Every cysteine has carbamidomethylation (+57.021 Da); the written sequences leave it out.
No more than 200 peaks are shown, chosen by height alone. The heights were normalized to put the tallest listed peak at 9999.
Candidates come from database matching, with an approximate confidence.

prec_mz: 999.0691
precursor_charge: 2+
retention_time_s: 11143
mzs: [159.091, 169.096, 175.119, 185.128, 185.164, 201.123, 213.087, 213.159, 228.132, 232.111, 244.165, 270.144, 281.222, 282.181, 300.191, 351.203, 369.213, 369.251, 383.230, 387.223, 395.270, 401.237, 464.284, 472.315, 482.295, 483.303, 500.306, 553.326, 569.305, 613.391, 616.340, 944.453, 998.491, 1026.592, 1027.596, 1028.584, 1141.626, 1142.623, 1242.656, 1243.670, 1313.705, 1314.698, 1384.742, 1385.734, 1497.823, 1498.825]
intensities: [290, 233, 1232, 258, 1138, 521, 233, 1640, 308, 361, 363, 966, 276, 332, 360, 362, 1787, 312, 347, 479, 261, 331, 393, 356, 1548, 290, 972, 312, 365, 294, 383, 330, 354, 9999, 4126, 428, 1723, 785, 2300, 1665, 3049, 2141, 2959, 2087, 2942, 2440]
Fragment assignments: 175.119 is y1 +R | 616.340 is y5 | 1026.592 is y9 | 1141.626 is y10 +D | 1242.656 is y11 +T | 1313.705 is y12 +A | 1384.742 is y13 +A | 1497.823 is y14 +I | 213.159 is b2 +VL | 300.191 is b3 +S | 387.223 is b4 +S | 500.306 is b5 +I | 613.391 is b6 +I | 282.181 is b3-18 | 369.213 is b4-18 | 482.295 is b5-18 | 185.164 is a2 | 472.315 is a5 | 185.128 is internal IA | 201.123 is internal LS | 213.087 is internal DP | 369.251 is internal IIAA | 401.237 is internal LSSI | 483.303 is b5-18 isotope | 1027.596 is y9 isotope | 1142.623 is y10 isotope | 1243.670 is y11 isotope | 1314.698 is y12 isotope | 1385.734 is y13 isotope | 1498.825 is y14 isotope
Candidate: VLSSIIAATDPSLLAQIER
Probability correct: 99%
Mods: none; Chemical formula: C88H153N23O29; Calculated mass: 1996.1205 Da; Precursor mass error: +1.6 ppm; Matched intensity: 89%; Bonds covered: 11 of 18; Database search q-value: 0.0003; Neutral mass: 1996.124 Da; Stretches of unproven order: V1-L2, P11-L14, A15-E18

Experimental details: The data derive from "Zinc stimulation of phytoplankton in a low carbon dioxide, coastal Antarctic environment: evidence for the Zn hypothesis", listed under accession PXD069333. Proteins were digested with trypsin. Run on Orbitrap Fusion.